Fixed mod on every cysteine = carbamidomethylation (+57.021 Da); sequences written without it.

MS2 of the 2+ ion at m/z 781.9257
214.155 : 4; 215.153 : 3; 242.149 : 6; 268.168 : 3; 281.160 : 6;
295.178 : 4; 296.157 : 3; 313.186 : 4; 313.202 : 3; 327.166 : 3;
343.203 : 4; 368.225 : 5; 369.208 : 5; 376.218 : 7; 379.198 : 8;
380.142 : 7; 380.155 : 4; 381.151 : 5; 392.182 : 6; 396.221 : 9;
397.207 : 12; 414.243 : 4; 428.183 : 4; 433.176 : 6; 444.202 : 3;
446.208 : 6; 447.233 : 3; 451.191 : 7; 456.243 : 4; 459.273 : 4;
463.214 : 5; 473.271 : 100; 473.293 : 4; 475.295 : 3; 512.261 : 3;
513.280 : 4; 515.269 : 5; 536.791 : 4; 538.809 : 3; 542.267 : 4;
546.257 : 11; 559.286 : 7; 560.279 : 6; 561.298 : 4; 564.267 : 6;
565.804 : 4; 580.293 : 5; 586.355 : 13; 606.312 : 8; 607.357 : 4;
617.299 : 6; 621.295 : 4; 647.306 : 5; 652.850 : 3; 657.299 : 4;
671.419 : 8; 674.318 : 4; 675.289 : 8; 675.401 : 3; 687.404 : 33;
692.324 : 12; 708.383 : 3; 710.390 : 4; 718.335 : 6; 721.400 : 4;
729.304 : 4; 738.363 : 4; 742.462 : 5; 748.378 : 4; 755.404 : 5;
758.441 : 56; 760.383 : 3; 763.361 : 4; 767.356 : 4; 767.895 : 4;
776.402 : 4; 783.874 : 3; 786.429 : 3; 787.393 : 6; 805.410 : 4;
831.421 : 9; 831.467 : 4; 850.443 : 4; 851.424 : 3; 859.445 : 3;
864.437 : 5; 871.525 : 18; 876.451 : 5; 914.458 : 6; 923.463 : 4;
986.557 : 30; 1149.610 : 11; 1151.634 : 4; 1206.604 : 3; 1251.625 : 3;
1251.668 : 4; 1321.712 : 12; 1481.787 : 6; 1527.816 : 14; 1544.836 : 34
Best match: QIATYDLATLPGTAK - 0.99
Formula: C70H115N17O23
Monoisotopic mass: 1561.8352 Da
Precursor mass error: +1.1 ppm
Intensity explained: 53%
Backbone bonds with an ion: 10 of 14
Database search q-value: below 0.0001
Source protein: Elongation factor 1-beta (tef5, O74173)
Residues: 59-73
Species: Schizosaccharomyces pombe
Precursor neutral mass: 1561.837 Da
Order not fixed by the main ion series: Q1-I2, G12-K15
Ions assigned:
376.218: y4+
473.271: y5+
586.355: y6+
687.404: y7+
758.441: y8+
871.525: y9+
986.557: y10+
1149.610: y11+
1321.712: y13+
242.149: b2+
313.186: b3+
414.243: b4+
692.324: b6+
805.410: b7+
876.451: b8+
456.243: y5-NH3+
652.850: y13-NH3++
295.178: b3-H2O+
296.157: b3-NH3+
396.221: b4-H2O+
397.207: b4-NH3+
559.286: b5-H2O+
560.279: b5-NH3+
674.318: b6-H2O+
675.289: b6-NH3+
787.393: b7-H2O+
214.155: a2+
268.168: LPG internal
327.166: PGTA internal
380.142: TYD internal
392.182: YDL internal

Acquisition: organism=Schizosaccharomyces pombe 927. Proteins were subjected to digestion with trypsin. Spectrometer: timsTOF Pro.